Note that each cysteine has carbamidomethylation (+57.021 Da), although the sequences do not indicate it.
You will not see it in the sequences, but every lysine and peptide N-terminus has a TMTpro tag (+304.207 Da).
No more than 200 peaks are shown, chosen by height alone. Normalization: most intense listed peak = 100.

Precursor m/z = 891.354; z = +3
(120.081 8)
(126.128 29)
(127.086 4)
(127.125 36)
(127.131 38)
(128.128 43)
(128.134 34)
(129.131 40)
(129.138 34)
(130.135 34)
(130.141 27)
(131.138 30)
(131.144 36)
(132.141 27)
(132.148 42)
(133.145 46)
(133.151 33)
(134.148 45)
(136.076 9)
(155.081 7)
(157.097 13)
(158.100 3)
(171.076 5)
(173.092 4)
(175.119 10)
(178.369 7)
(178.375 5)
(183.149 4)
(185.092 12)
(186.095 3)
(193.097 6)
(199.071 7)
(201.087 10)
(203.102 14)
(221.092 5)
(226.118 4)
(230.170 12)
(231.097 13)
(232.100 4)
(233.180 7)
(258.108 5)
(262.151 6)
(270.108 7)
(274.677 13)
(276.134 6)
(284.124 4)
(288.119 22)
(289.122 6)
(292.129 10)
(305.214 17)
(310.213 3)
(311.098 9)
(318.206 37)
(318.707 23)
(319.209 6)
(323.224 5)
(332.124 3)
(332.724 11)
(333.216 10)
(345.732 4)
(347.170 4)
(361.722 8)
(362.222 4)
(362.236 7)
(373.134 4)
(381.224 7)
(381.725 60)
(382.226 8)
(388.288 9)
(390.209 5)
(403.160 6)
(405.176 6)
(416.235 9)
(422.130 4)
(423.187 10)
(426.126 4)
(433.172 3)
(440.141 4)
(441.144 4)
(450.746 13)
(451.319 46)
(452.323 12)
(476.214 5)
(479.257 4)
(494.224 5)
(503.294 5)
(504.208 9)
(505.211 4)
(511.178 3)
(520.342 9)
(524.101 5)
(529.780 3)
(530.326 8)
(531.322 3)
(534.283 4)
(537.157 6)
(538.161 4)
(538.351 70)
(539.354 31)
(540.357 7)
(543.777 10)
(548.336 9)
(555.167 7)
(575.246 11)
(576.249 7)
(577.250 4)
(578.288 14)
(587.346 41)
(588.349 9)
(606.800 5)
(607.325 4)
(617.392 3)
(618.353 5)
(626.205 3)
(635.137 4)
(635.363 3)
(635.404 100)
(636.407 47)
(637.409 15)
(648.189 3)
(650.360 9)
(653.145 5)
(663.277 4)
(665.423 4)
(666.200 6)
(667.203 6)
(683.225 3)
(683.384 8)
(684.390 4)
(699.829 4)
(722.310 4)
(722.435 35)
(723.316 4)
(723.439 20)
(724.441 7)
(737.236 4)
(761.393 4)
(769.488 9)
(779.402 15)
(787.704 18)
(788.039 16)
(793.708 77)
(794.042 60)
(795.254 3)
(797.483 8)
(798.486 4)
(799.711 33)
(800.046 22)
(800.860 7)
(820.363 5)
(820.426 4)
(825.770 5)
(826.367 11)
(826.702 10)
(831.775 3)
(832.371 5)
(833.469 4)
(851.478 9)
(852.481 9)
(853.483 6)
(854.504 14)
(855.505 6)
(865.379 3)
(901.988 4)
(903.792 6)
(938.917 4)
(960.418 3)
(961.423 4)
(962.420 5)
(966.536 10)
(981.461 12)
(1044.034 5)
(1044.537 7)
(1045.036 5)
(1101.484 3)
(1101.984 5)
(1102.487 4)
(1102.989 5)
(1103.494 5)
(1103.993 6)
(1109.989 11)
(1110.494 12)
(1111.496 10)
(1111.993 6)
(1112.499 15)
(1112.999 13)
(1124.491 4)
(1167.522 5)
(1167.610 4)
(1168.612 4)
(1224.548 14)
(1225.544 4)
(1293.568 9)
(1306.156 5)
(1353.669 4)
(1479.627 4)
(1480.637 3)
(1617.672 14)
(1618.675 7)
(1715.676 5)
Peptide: SRVNS(ph)S(ph)GES(ph)GGESDEFLQSR
Certainty: 0.80
Next best: none of these (0.20)
Observed mass: 2671.040 Da
Identified fragments:
133.15  reporter ion
134.15  reporter ion
128.13  reporter ion
132.15  reporter ion
129.13  reporter ion
127.13  reporter ion
127.13  reporter ion
131.14  reporter ion
130.14  reporter ion
128.13  reporter ion
129.14  reporter ion
133.15  reporter ion
131.14  reporter ion
126.13  reporter ion
130.14  reporter ion
132.14  reporter ion
305.21  tag ion
779.40  y6
1224.55  y11
274.68  b2 2+
981.46  y8
175.12  y1
1293.57  y12-H3PO4
650.36  y5
120.08  Imm-F
262.15  y2
390.21  y3
1167.52  y10
503.29  y4
761.39  y6-H2O
1479.63  y14-H3PO4
1225.54  y11 13C
1480.64  y14-H3PO4 13C
531.32  b2-NH3

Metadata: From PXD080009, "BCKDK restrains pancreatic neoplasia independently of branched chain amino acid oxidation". Species of origin: Mus musculus. Protease for the digest: trypsin. Mass spectrometer Orbitrap Fusion Lumos, fragmentation HCD.